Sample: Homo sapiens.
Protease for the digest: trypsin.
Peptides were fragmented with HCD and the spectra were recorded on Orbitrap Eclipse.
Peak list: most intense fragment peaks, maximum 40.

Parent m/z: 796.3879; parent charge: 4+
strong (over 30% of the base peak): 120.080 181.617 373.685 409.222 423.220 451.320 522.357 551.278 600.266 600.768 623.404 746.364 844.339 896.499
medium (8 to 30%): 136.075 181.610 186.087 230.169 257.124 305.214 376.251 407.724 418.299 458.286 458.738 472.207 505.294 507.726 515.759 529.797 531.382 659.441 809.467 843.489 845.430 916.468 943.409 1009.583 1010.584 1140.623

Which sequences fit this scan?
[+304.2071]-AEGS[+79.9663]DVANAVLDGADC[+57.0215]IMLSGETAK[+304.2071] [99%]

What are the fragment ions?
451.320 y1+
746.364 b5-H3PO4+
522.357 y2+
623.404 y3+
896.499 y6+
844.339 b5+
845.430 b6-H3PO4+
809.467 y5+
943.409 b6+
186.087 int AN
916.468 b7-H3PO4+
376.251 b1+
257.124 int ANA
505.294 b2+
305.214 tag ion
1140.623 y8+
1010.584 y7+ M+1
1009.583 y7+

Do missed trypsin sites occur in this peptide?
Zero.